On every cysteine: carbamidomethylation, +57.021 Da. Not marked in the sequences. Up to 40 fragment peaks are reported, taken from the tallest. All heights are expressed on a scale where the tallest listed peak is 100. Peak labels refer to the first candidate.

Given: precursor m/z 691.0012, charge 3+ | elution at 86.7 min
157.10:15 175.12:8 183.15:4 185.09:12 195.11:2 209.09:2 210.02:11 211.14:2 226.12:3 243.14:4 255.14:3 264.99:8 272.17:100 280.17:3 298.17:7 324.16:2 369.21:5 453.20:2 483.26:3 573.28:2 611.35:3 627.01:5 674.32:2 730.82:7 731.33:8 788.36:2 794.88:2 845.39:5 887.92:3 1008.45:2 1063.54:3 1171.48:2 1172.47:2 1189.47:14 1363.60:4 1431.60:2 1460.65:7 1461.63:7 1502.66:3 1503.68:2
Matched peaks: 157.10 [a2], 175.12 [y1], 183.15 [internal-PL-CO], 185.09 [b2], 195.11 [internal-PP], 211.14 [internal-PL], 243.14 [internal-NK], 255.14 [y2-NH3], 272.17 [y2], 280.17 [b3-H2O], 298.17 [b3], 324.16 [internal-PPE], 369.21 [b4], 453.20 [internal-PPEE], 483.26 [b5], 573.28 [y4], 611.35 [b6], 674.32 [y5], 730.82 [y12(2+)], 731.33 [y12(2+) iso1], 788.36 [y6], 794.88 [y13(2+)], 845.39 [y7], 1008.45 [y8], 1063.54 [b10], 1363.60 [y11], 1460.65 [y12]
Proposed peptide: SPLANKPPEEYGNTWDPR - 0.99
Molecular formula: C92H135N25O30
Calculated monoisotopic mass: 2069.9807 Da
Backbone bonds with an ion: 13 of 17
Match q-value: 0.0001
Precursor neutral mass: 2069.982 Da

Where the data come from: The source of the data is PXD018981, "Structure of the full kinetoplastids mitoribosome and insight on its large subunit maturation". Species listed for the study: Leishmania tarentolae and Trypanosoma cruzi cruzi. Digestion enzyme: trypsin. Analysis was carried out on Q Exactive.